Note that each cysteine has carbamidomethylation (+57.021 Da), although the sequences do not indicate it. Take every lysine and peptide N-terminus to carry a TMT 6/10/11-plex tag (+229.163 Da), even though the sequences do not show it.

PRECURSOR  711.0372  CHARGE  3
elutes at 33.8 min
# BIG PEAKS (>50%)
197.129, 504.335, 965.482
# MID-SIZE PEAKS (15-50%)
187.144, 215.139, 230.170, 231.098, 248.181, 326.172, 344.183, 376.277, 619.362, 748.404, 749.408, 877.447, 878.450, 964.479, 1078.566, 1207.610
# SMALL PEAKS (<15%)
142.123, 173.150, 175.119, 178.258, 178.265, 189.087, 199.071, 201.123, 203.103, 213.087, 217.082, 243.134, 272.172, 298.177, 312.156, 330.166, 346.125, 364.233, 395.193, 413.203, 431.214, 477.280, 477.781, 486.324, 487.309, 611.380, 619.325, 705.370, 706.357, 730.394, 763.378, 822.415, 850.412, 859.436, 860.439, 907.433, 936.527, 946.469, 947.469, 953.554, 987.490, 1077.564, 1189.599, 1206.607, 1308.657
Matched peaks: tag ion (230.17) | b8 (907.43) | y8-17 (936.53) | b4 (619.33) | y8 (953.55) | b7 (850.41) | b6 (763.38) | y2 (272.17) | y1 (175.12) | b5 (706.36) | y8^2+ isotope (477.78) | a7 (822.42) | y8^2+ (477.28) | y6^2+ (364.23)
Possible sequences:
  SSSQSGSGPSSPESIVRPR: fairly high
PTMs: only the fixed ones
Calculated monoisotopic mass: 2130.0868 Da
Mass error: +1.4 ppm
Cleavages seen: 9 of 18
Order not fixed by the main ion series: S1-Q4, P9-S11, P12-E13, S14-R17

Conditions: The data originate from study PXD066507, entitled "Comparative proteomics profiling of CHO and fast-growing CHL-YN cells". Sample: Cricetulus griseus. Digest: trypsin. The fragmentation method was HCD, and the measurements were made on Orbitrap Fusion Lumos.